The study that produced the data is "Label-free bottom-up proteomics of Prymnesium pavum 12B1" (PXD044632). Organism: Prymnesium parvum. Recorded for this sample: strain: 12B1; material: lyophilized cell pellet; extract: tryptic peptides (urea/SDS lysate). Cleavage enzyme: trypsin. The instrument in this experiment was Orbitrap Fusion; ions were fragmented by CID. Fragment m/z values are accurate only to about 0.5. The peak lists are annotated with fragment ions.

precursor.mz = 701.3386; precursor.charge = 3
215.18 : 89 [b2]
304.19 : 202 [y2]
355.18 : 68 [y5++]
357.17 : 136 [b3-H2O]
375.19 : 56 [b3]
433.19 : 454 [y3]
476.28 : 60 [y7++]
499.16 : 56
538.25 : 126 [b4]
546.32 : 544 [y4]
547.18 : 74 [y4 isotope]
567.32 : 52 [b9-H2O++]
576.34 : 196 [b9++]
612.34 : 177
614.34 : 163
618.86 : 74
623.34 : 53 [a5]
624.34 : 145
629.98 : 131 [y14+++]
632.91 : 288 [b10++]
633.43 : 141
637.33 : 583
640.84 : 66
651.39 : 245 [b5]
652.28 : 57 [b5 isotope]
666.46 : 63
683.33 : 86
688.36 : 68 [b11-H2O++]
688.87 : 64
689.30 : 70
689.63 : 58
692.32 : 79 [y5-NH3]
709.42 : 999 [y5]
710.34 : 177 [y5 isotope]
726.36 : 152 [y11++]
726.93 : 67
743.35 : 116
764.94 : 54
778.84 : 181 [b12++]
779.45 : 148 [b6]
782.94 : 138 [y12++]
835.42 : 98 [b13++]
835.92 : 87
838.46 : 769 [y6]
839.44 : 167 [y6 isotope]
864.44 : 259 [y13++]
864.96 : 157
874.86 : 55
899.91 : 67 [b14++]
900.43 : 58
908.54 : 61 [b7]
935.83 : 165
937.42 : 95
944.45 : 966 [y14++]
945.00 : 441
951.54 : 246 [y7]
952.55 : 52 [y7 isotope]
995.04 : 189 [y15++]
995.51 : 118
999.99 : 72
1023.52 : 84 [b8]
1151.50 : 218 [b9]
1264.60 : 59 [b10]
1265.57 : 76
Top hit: ITC[+57.0215]YLKEDQLEYLEER
Assignment confidence: firm
Next best: none found
Modified residues: carbamidomethylation on C3 | Elemental formula: C92H144N22O32S | Explained intensity: 71% | Cleavages seen: 14 of 15 | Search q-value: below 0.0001 | Precursor neutral mass: 2100.994 Da | Residues whose order the peaks leave open: E15-R16